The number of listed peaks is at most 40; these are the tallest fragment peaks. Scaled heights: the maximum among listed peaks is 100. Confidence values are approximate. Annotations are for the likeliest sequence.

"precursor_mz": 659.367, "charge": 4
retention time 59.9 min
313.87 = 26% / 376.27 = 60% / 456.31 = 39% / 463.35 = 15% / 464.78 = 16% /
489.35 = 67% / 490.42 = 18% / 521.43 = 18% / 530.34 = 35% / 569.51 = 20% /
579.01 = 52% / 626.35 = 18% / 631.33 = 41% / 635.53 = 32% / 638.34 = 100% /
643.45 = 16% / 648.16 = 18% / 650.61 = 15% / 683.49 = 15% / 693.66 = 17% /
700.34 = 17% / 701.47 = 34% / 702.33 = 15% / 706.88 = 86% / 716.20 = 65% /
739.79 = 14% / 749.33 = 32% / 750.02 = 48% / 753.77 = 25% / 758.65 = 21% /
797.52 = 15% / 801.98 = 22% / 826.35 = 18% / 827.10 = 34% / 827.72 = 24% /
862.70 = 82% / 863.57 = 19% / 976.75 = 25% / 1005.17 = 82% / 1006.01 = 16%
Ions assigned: {"376.27": "y1", "489.35": "y2", "626.35": "y3", "313.87": "y3 2+", "569.51": "y7 2+", "739.79": "y9 2+", "700.34": "b2", "464.78": "b4 2+", "521.43": "b5 2+", "579.01": "b6 2+", "635.53": "b7 2+", "749.33": "b8 2+", "862.70": "b10 2+", "976.75": "b11 2+", "1005.17": "b12 2+", "716.20": "b13 3+", "753.77": "b14 3+", "456.31": "y5 2+ or y8 3+", "683.49": "y4 or y8 2+", "797.52": "y10 2+ or b3-NH3", "490.42": "y2 isotope"}
Sequence: [TMT6plex]-IK[TMT6plex]NNIDIC[Nethylmaleimide]PEC[Nethylmaleimide]GHLK[TMT6plex]
Reliability: 0.99
Modified residues: a TMT 6/10/11-plex tag on the N-terminus, a TMT 6/10/11-plex tag on K2, N-ethylmaleimide on C8, N-ethylmaleimide on C11 and a TMT 6/10/11-plex tag on K15
Elemental formula: C108[13C]12H195N26[15N]3O32S2
Share of listed intensity explained: 55%
Source protein: Large ribosomal subunit protein bL32m (Mrpl32, Q9DCI9)
Location: 102-116
Protein's organism: Mus musculus

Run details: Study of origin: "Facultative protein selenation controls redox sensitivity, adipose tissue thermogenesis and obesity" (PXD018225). Sample source (organism): Mus musculus. The proteins had been digested by trypsin. The peptide ions were fragmented by CID; the mass spectrometer was LTQ Orbitrap Velos. The fragment scans are low resolution (about ±0.5 m/z).